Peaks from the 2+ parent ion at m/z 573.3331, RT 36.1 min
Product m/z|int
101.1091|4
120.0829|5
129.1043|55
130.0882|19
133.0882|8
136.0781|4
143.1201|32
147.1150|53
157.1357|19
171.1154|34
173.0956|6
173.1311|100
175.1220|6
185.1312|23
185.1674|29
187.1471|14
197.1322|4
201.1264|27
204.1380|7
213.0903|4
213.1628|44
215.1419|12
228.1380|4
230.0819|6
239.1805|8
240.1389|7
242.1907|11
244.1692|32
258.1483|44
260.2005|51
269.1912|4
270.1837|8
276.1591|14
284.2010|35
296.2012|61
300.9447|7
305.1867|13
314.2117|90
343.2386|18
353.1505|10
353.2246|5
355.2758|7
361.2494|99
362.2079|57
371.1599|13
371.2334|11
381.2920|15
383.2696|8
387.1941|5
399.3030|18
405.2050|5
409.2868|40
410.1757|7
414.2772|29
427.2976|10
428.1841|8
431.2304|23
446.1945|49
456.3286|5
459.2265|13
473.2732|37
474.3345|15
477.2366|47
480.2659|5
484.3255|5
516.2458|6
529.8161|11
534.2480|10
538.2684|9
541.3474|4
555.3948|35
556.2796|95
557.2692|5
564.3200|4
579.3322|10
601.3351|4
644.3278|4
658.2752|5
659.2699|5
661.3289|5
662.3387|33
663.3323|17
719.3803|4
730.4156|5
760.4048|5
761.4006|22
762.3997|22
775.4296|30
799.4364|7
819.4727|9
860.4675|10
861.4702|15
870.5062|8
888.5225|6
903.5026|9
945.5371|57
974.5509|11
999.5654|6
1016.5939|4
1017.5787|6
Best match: SLGLLKEEEK (0.99)
Elemental formula: C50H88N12O18; Monoisotopic mass: 1144.6340 Da; Precursor error: +15.4 ppm; Share of listed intensity explained: 31%; Bonds covered: 9 of 9; From protein: Glutamyl-tRNA reductase (hemA, A0AAW8RF38); Protein positions: 435-444
Labelled peaks: 173.13 a2 | 945.54 y8 | 129.10 y1-H2O | 147.12 y1 | 258.15 b3 | 473.27 y8^2 | 284.20 internal LGL | 662.34 y5 | 775.43 y6 | 201.13 b2 | 130.09 y1-NH3 | 343.24 a4 | 276.16 y2 | 371.23 b4 | 529.82 y9^2 | 534.25 y4 | 870.51 b8 | 355.28 internal LLK | 240.14 b3-H2O | 888.52 y7 | 387.19 y3-H2O | 405.21 y3 | 353.22 b4-H2O | 644.33 y5-H2O | 101.11 Imm-K

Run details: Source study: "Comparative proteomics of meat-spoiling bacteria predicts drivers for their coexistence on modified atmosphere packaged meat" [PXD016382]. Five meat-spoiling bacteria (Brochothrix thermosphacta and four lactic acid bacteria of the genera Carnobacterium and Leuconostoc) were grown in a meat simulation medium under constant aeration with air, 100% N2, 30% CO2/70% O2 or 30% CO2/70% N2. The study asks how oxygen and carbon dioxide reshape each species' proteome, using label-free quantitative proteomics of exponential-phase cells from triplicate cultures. Recorded for this sample: material: bacterial cells; medium: meat simulation medium; time: exponential growth phase. The digest was prepared with trypsin. Instrument and fragmentation method: Q Exactive HF-X, HCD.